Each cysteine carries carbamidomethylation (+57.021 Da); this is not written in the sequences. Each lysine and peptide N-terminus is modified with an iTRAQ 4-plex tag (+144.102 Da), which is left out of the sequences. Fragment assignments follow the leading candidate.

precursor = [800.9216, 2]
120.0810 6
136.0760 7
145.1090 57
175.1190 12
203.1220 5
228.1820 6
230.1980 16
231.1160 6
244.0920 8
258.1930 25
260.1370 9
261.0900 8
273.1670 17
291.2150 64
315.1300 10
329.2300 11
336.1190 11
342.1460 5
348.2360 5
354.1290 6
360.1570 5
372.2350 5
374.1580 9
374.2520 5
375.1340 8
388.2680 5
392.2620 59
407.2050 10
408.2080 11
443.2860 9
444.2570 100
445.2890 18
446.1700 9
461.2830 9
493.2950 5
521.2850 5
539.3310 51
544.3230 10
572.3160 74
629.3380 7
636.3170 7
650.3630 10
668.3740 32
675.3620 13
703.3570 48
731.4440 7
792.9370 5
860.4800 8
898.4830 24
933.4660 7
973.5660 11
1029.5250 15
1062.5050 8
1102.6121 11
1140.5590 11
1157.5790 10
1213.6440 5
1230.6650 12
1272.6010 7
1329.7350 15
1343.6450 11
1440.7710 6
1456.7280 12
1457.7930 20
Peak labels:
mz,ion
120.0810,immonium F
145.1090,cleaved tag
203.1220,int. MV-CO
230.1980,a1
231.1160,int. MV
244.0920,int. DQ
258.1930,b1
261.0900,int. ME
291.2150,y1
315.1300,int. ADQ
329.2300,b2
342.1460,int. VME-H2O
360.1570,int. VME
374.2520,y2-H2O
375.1340,int. DQM
392.2620,y2
444.2570,b3
446.1700,int. ADQM
539.3310,y3
544.3230,a4
572.3160,b4
650.3630,y4-H2O
668.3740,y4
675.3620,a5
703.3570,b5
898.4830,y6
933.4660,b7
1029.5250,y7
1062.5050,b8
1140.5590,y8-NH3
1157.5790,y8
1272.6010,y9
1343.6450,y10
Likeliest peptide: LADQMVMEFTK
ID confidence: 0.99
Close rivals: n/a
Modified residues: only the fixed ones
Precursor mass error: +2.6 ppm
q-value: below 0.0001
Protein: Cilia- and flagella-associated protein 45 (Cfap45, Q9D9U9)
Organism: Mus musculus
Observed mass: 1599.829 Da

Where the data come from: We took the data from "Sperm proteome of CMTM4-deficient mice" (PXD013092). The specimen is from Mus musculus. Conditions of this sample: material: sperm; itraq mix: Cmtm4 knockout and wild type. Digestion enzyme: trypsin. Acquisition was done on Q Exactive.